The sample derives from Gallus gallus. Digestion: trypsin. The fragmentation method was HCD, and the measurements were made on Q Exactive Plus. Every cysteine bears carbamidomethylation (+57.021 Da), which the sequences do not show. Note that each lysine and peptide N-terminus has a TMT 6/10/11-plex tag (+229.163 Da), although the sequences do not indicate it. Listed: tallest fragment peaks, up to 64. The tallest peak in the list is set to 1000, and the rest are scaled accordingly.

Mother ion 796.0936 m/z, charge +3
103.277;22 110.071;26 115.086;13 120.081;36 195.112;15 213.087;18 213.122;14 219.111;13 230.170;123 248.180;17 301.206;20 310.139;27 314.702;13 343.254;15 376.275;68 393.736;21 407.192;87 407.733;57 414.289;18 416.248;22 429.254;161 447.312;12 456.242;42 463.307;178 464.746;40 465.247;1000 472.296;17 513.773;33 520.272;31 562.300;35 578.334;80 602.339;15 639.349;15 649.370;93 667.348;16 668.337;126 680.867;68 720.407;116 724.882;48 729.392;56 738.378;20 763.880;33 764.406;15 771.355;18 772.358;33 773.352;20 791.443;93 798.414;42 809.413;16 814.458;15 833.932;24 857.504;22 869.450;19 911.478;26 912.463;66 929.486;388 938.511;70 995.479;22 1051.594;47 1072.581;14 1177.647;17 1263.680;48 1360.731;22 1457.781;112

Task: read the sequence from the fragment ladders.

Precursor m/z 796.0936 at 3+ works out to 2385.259 Da neutral mass.

y ions: C-terminus first, starting mass water plus a proton (19.018):
y1 376.275: +357.257 = K(+229.16)
y2 463.307: +87.032 = S
y3 578.334: +115.027 = D
y4 649.370: +71.036 = A
y5 720.407: +71.037 = A
y6 791.443: +71.036 = A
y7 938.511: +147.068 = F
y8 1051.594: +113.083 = L/I
y10 1263.680: +212.086 = maybe D + P; order not shown
y11 1360.731: +97.051 = P
y12 1457.781: +97.050 = P
From the last y ion to the whole peptide (MH+): 928.49 = a gap of unknown composition

The b series is read from the N-terminus and starts from a proton (1.007):
b1 343.254: +342.247 = L/I with the terminal +229.16
b2 472.296: +129.042 = E
b ion 814.458: +342.162 = maybe R + W; order not shown
b ion 929.486: +115.028 = D

Together the steps give LE[342.162 Da]DPP[212.086 Da]LFAAADSK, with each open stretch written as its mass. L is written for L/I.

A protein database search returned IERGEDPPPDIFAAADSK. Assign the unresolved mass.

342.162 = RGE (calculated 342.165)
212.086 = PD (calculated 212.080)
Its calculated mass is 2385.258 Da, and the precursor gives 2385.259.

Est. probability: 0.99
Peaks accounted for:
376.275 → y1
463.307 → y2
578.334 → y3
649.370 → y4
720.407 → y5
791.443 → y6
938.511 → y7
1051.594 → y8
1263.680 → y10
1360.731 → y11
680.867 → y11^2
1457.781 → y12
729.392 → y12^2
343.254 → b1
472.296 → b2
314.702 → b3^2
814.458 → b5
407.733 → b5^2
929.486 → b6
465.247 → b6^2
513.773 → b7^2
562.300 → b8^2
668.337 → b10^2
724.882 → b11^2
798.414 → b12^2
833.932 → b13^2
869.450 → b14^2
911.478 → b6-H2O
912.463 → b6-NH3
456.242 → b6-H2O^2
195.112 → int. PP
213.087 → int. DP
219.111 → int. FA
310.139 → int. DPP
407.192 → int. DPPP
520.272 → int. PPPDI
120.081 → imm F
230.170 → whole tag